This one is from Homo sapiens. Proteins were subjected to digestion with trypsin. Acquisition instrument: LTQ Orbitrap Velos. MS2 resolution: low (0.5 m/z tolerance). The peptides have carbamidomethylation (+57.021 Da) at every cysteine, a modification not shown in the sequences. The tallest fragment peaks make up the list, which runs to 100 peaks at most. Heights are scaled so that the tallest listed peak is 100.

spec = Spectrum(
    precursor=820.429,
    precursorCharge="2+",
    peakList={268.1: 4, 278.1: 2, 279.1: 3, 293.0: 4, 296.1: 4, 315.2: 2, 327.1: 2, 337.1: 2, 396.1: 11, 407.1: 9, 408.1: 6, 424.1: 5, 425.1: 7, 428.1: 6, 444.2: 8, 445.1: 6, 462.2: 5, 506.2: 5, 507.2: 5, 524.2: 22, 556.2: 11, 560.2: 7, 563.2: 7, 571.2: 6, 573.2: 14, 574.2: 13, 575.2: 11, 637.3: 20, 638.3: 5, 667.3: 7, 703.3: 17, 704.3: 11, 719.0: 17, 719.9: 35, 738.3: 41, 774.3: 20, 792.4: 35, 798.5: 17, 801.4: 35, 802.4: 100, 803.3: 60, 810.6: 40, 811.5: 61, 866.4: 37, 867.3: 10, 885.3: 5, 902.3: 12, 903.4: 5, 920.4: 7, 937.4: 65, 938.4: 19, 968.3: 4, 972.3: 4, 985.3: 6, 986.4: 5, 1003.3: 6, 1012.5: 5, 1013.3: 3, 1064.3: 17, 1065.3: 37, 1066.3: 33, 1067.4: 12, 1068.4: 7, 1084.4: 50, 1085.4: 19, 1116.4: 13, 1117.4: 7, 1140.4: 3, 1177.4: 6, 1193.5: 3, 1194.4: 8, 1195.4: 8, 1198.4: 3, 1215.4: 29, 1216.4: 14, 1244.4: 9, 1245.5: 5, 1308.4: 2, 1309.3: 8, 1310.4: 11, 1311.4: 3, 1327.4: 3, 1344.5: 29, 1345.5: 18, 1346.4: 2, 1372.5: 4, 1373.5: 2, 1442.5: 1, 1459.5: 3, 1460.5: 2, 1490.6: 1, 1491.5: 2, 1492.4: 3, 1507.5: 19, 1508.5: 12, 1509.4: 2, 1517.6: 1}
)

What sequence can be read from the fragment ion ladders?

The precursor ion (m/z 820.429, charge 2+) has a neutral mass of 1638.843 Da.

y series, C-terminal residue first, counted from water plus a proton (19.018):
y? 396.1: +377.1 = a gap of unknown composition
y? 524.2: +128.1 = K/Q
y? 637.3: +113.1 = L/I
y? 738.3: +101.0 = T
y? 866.4: +128.1 = K/Q
y? 937.4: +71.0 = A
y? 1084.4: +147.0 = F
y? 1215.4: +131.0 = M
y? 1344.5: +129.1 = E
Subtract the last y ion from the whole peptide (MH+): 295.4 = a gap of unknown composition

b series, N-terminal end first, starting from the mass of a proton (1.007):
b? 296.1: +295.1 = a gap of unknown composition
b? 425.1: +129.0 = E
b? 556.2: +131.1 = M
b? 703.3: +147.1 = F
b? 774.3: +71.0 = A
b? 902.3: +128.0 = K/Q
b? 1003.3: +101.0 = T
b? 1116.4: +113.1 = L/I
b? 1244.4: +128.0 = K/Q
b? 1372.5: +128.1 = K/Q
b? 1459.5: +87.0 = S
The whole peptide (MH+ - H2O) lies 162.3 above the last b ion, matching a gap of unknown composition

Combined: (295.1 Da)EMFA(K/Q)TL(K/Q)(K/Q)S(162.3 Da). These steps give only the mass of each gap. Each L may be isoleucine.

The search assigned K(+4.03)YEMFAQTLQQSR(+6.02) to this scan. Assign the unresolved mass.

295.1 Da is K(+4.03)Y, whose residues add up to 295.183.
162.3 Da is R(+6.02), whose residues add up to 162.121.
The whole peptide comes to 1638.843 Da, against 1638.843 measured.

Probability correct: 99%
Annotated peaks:
278.1 → b2-H2O
279.1 → b2-NH3
296.1 → b2
396.1 → y3
407.1 → b3-H2O
425.1 → b3
506.2 → y4-H2O
524.2 → y4
556.2 → b4
637.3 → y5
638.3 → y5 13C
703.3 → b5
738.3 → y6
774.3 → b6
811.5 → parent-H2O++
866.4 → y7
867.3 → y7 13C
885.3 → b7-NH3
902.3 → b7
903.4 → b7 13C
920.4 → y8-NH3
937.4 → y8
938.4 → y8 13C
985.3 → b8-H2O
1003.3 → b8
1084.4 → y9
1085.4 → y9 13C
1116.4 → b9
1117.4 → b9 13C
1198.4 → y10-NH3
1215.4 → y10
1216.4 → y10 13C
1244.4 → b10
1245.5 → b10 13C
1344.5 → y11
1345.5 → y11 13C
1372.5 → b11
1373.5 → b11 13C
1459.5 → b12
1460.5 → b12 13C
1490.6 → y12-NH3